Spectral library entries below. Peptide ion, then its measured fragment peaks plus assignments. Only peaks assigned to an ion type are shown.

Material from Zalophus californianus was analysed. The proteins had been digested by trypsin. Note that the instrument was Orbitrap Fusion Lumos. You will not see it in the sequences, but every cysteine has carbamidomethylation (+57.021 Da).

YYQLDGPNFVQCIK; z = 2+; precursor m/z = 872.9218
101.071 39 imm(Q)
129.102 8 y1-H2O
130.086 7 y1-NH3
136.076 100 imm(Y)
147.113 15 y1
212.104 10 PN internal
214.156 15 QL-CO internal
242.151 7 QL internal
260.198 7 y2
269.126 6 GPN internal
289.098 7 QC internal
292.131 27 YQ internal
299.140 97 a2
327.136 31 b2
357.178 8 QLD internal
359.173 8 PNF internal
416.194 7 GPNF internal
420.230 33 y3
455.195 31 b3
458.242 5 PNFV internal
530.278 17 y4-H2O
531.261 26 y4-NH3
548.289 37 y4
647.357 27 y5
700.857 7 y12-H2O 2+
794.425 18 y6
908.468 6 y7
1005.523 26 y8
1062.543 66 y9
1160.547 6 y10-NH3
1177.571 44 y10
1290.655 23 y11
1401.692 9 y12-NH3
Confidence: very strong